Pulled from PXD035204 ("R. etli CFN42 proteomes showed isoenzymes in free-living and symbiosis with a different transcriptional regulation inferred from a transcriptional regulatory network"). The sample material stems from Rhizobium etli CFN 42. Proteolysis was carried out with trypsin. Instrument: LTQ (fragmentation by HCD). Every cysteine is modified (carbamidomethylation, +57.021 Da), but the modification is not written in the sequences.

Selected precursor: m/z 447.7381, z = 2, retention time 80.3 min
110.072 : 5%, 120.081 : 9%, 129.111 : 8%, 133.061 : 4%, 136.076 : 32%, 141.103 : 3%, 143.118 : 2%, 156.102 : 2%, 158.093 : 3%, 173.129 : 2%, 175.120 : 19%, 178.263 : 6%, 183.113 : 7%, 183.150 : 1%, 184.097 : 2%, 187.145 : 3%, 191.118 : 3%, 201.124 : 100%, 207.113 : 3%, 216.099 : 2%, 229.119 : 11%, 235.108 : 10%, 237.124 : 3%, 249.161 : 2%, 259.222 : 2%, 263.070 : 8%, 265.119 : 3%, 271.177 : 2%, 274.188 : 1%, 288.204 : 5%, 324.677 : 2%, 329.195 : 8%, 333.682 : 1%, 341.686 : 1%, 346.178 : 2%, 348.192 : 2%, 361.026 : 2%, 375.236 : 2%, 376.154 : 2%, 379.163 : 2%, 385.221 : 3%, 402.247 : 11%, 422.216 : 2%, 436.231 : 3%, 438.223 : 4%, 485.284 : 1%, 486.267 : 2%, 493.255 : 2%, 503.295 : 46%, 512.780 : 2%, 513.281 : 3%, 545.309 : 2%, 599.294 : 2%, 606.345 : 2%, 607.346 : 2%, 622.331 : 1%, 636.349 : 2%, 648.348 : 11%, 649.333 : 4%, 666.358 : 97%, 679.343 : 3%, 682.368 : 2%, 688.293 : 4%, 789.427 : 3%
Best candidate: DLYTNLR - 0.99
Mods: none
Chemical formula: C39H63N11O13
Calculated mass: 893.4607 Da
Mass error: +1.1 ppm
Explained intensity: 73%
Bond coverage: 5 of 6
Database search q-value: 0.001
Stretches of unproven order: D1-L2
Annotation: 201.124 [a2]; 666.358 [y5]; 503.295 [y4]; 136.076 [imm(Y)]; 175.120 [y1]; 229.119 [b2]; 402.247 [y3]; 648.348 [y5-H2O]; 288.204 [y2]; 649.333 [y5-NH3]; 237.124 [int YT-CO]; 385.221 [y3-NH3]; 158.093 [y1-NH3]; 265.119 [int YT]; 379.163 [int YTN]; 271.177 [y2-NH3]; 486.267 [y4-NH3]; 324.677 [y5-H2O^2]; 216.099 [int TN]; 485.284 [y4-H2O]; 333.682 [y5^2]